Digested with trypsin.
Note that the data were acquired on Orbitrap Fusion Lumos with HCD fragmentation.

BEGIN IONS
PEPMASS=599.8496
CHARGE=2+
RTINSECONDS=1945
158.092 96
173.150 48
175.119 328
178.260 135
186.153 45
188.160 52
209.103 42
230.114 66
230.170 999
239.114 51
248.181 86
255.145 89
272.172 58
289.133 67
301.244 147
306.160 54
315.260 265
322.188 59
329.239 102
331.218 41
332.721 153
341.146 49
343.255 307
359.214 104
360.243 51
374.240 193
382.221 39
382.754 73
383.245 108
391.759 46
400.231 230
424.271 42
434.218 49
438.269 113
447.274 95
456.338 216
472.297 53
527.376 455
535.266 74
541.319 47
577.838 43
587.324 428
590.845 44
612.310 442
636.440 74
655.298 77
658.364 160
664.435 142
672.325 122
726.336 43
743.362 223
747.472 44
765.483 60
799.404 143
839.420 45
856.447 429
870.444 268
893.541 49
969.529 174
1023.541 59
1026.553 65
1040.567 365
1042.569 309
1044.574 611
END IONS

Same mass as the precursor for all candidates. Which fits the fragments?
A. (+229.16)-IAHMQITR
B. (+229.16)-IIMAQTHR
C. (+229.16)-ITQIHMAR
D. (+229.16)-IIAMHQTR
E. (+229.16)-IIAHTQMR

The answer is E. Matched b and y ions per candidate: 3 for A, 6 for B, 3 for C, 7 for D and 16 for E.

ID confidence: very strong, 99%
Identified fragments: y1-NH3+ at 158.092 | y1+ at 175.119 | tag ion at 230.170 | y2-NH3+ at 289.133 | y2+ at 306.160 | a1+ at 315.260 | IAH internal at 322.188 | b4++ at 332.721 | b1+ at 343.255 | b5-H2O++ at 374.240 | b5++ at 383.245 | y3+ at 434.218 | b6-H2O++ at 438.269 | b6++ at 447.274 | b2+ at 456.338 | b3+ at 527.376 | y4+ at 535.266 | precursor-H2O++ at 590.845 | a4+ at 636.440 | y5-NH3+ at 655.298 | b4+ at 664.435 | y5+ at 672.325 | y6-NH3+ at 726.336 | y6+ at 743.362 | b5-H2O+ at 747.472 | b5+ at 765.483 | y7-NH3+ at 839.420 | y7+ at 856.447 | b6+ at 893.541